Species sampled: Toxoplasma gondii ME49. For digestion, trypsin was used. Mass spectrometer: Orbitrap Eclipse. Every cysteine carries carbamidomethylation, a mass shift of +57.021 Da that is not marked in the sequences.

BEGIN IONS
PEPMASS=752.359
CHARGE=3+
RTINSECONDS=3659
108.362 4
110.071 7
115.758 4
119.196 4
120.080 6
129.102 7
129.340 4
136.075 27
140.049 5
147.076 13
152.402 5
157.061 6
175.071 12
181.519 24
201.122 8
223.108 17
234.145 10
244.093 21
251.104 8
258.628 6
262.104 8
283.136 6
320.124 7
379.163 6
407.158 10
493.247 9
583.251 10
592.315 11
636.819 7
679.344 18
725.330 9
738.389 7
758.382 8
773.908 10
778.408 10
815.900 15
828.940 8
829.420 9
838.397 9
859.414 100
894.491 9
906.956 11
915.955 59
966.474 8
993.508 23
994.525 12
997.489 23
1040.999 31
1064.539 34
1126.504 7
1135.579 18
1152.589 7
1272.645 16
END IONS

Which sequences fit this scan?
SSSYLSDATAHAAGSAVSVCVSK, probability 99%

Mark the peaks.
110.07: H immonium | 129.10: y1-H2O+ | 136.08: Y immonium | 147.08: a2+ | 157.06: b2-H2O+ | 175.07: b2+ | 201.12: internal LS | 223.11: internal SY-CO | 234.15: y2+ | 244.09: b3-H2O+ | 251.10: internal SY | 262.10: b3+ | 407.16: b4-H2O+ | 493.25: y4+ | 592.32: y5+ | 636.82: y13++ | 679.34: y6+ | 758.38: y16++ | 778.41: y7+ | 815.90: y17++ | 859.41: y18++ | 906.96: y19-H2O++ | 915.96: y19++ | 993.51: y10+ | 997.49: y20++ | 1041.00: y21++ | 1064.54: y11+ | 1135.58: y12+ | 1272.65: y13+

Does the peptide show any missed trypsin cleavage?
It has none.

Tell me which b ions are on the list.
b2 and b3.

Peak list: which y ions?
y2, y4, y5, y6, y7, y10, y11, y12, y13, y16, y17, y18, y19, y20 and y21.

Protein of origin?
Transmembrane 9 superfamily member (TGME49_283730, S8FBC1), residues 60 to 82.